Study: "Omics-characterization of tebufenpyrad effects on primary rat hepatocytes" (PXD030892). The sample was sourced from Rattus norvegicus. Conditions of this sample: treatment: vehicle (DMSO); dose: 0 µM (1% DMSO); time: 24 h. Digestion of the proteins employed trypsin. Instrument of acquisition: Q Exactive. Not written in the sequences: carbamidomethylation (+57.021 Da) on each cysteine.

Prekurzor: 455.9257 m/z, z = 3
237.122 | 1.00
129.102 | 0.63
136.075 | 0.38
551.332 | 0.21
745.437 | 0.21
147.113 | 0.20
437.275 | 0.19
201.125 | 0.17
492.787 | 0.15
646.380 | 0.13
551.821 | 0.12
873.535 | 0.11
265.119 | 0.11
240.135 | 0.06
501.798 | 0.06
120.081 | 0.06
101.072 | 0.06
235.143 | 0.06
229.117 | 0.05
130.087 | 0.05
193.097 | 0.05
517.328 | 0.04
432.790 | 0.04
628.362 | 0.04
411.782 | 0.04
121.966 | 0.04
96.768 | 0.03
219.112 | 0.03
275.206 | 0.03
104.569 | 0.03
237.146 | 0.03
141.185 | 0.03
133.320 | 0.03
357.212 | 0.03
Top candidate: TYVEKVEELKK
Conf.: 0.99
Lower-ranked matches: nothing close
Modified residues: none | Elemental formula: C62H104N14O20 | Monoisotopic mass: 1364.7551 Da | Explained intensity: 84% | Backbone bonds with an ion: 8 of 10 | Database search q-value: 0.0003
Annotated peaks:
* 129.10 = y1-H2O+
* 130.09 = y1-NH3+
* 136.08 = imm(Y)
* 147.11 = y1+
* 201.13 = internal-VE-CO
* 229.12 = internal-VE
* 237.12 = a2+
* 265.12 = b2+
* 275.21 = y2+
* 357.21 = internal-VEK
* 437.28 = y7++
* 492.79 = y8-H2O++
* 501.80 = y8++
* 517.33 = y4+
* 551.33 = y9++
* 628.36 = y5-H2O+
* 646.38 = y5+
* 745.44 = y6+
* 873.54 = y7+